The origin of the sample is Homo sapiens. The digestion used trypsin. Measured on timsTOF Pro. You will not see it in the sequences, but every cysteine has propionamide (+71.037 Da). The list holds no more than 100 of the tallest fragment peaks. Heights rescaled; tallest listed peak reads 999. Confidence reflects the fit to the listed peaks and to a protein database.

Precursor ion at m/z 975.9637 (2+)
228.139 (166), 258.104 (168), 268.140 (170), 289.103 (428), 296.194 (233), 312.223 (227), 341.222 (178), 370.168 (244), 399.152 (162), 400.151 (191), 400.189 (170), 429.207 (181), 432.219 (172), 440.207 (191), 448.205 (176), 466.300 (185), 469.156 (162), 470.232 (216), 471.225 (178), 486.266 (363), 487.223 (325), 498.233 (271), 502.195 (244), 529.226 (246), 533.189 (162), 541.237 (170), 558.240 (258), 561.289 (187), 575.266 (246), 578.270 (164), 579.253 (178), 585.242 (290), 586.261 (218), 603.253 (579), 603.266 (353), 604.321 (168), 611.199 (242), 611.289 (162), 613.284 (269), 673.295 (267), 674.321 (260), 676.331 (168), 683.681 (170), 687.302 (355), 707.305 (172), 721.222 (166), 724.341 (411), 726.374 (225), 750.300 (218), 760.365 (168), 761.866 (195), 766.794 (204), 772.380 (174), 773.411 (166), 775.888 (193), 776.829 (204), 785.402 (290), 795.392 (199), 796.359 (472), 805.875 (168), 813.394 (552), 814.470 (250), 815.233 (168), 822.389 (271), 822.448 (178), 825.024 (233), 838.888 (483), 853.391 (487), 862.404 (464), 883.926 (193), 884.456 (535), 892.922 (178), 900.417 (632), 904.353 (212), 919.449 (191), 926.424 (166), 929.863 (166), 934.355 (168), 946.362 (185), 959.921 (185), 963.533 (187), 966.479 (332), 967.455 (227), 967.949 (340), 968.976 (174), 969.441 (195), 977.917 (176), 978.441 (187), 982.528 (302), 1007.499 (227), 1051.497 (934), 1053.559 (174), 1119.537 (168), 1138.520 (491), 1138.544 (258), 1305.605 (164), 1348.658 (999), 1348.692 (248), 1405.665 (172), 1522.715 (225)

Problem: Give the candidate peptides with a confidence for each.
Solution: VQSNCPLSPTEYLGEDK
Assignment confidence: 99%

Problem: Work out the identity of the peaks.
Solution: 228.139: b2; 429.207: b4; 448.205: y4; 561.289: y5; 585.242: b5-H2O; 603.253: b5; 724.341: y6; 761.866: y13^2; 785.402: a7; 795.392: b7-H2O; 796.359: b7-NH3; 813.394: b7; 853.391: y7; 862.404: y15^2; 900.417: b8; 926.424: y16^2; 967.455: p-NH3^2; 967.949: p-NH3^2 isotope; 1051.497: y9; 1138.520: y10; 1348.658: y12; 1522.715: y13

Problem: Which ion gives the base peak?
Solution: The ion y12 gives the peak at m/z 1348.658; it corresponds to the last 12 residues (PLSPTEYLGEDK), charge 1+.

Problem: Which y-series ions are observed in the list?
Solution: y4, y5, y6, y7, y9, y10, y12, y13, y15 and y16.

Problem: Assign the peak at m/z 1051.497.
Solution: The ion at m/z 1051.497 is y9, corresponding to the last 9 residues (PTEYLGEDK), charge 1+.